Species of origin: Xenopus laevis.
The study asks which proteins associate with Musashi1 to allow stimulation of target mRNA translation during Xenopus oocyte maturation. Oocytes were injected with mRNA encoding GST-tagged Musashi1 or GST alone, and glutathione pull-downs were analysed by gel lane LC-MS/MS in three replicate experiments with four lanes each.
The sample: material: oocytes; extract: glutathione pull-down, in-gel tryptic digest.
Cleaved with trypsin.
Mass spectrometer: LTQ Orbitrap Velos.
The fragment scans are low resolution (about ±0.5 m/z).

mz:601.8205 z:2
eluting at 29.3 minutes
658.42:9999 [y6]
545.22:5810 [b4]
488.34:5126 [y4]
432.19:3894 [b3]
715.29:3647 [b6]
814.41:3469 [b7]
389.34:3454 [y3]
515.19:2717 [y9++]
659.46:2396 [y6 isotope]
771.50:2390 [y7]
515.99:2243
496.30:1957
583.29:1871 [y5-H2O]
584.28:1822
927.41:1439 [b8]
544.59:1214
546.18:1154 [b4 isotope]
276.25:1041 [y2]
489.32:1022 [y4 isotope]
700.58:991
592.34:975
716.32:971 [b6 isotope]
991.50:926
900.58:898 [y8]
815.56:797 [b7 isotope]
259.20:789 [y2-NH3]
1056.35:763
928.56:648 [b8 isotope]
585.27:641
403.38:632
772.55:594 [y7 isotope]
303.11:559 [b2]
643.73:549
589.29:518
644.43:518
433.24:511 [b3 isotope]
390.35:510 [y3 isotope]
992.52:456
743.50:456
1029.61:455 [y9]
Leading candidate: (ac)-MEEIGIVIEK
Conf.: 99%
Alternatives: none found
Modified residues: acetylation on the N-terminus | Theoretical neutral mass: 1201.6264 Da | Intensity explained: 79% | Bond coverage: 7 of 9 | Measured neutral mass: 1201.626 Da | Order not fixed by the main ion series: G5-I6, E9-K10